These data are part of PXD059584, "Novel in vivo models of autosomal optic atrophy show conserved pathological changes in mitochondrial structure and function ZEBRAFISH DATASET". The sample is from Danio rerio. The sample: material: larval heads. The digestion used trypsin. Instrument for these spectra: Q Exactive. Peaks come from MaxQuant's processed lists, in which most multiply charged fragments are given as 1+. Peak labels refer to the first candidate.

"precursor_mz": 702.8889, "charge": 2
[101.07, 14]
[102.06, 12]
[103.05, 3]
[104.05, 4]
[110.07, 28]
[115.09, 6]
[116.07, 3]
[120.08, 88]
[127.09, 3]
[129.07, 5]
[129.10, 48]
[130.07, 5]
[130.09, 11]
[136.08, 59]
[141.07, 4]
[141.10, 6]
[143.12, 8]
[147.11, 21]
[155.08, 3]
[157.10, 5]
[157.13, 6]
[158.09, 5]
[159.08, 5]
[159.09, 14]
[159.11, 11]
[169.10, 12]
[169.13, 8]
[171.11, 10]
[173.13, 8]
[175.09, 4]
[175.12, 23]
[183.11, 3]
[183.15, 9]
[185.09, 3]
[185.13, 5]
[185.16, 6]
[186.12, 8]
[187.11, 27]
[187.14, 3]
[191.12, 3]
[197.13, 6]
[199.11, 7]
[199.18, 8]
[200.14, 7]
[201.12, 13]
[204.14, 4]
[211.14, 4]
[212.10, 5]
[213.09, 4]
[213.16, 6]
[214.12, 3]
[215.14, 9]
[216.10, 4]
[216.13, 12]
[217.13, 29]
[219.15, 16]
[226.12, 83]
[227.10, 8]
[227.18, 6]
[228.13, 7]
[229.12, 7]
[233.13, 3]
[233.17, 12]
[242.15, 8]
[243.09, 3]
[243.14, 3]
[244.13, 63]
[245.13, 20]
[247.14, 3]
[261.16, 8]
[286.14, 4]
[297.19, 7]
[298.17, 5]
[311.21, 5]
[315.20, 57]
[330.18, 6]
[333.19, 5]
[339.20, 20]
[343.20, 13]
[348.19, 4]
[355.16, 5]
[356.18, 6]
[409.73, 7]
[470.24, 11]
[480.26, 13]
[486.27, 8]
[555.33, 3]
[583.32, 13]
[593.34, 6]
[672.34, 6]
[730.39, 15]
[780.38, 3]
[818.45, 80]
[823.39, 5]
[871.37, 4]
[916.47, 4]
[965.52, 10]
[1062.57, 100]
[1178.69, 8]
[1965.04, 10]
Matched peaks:
ion	m/z
imm(Q)	101.07
imm(F)	120.08
y1-18	129.10
y1-17	130.09
y1	147.11
internal GV	157.10
imm(W)	159.09
a2	159.11
b2-18	169.10
internal VP-28	169.13
b2	187.11
internal VP	197.13
a3	216.13
internal PF-28	217.13
b3-18	226.12
internal IF-28	233.17
internal QI	242.15
b3	244.13
internal PF	245.13
internal IF	261.16
a4	315.20
y2	333.19
internal PQI	339.20
b4	343.20
y6^2	409.73
internal PFPQ	470.24
y3	480.26
internal FPQI	486.27
internal PFPQI	583.32
y4	593.34
internal PFPQIF	730.39
y6	818.45
y7	965.52
y8	1062.57
Sequence: VSGVPFPQIFWK (99%)
Mods: none
Elemental formula: C71H101N15O15
Calculated mass: 1403.7602 Da
Backbone bonds with an ion: 9 of 11
From protein: Palladin isoform X1 (palld, A0ACD6B6T9)
Species: Danio rerio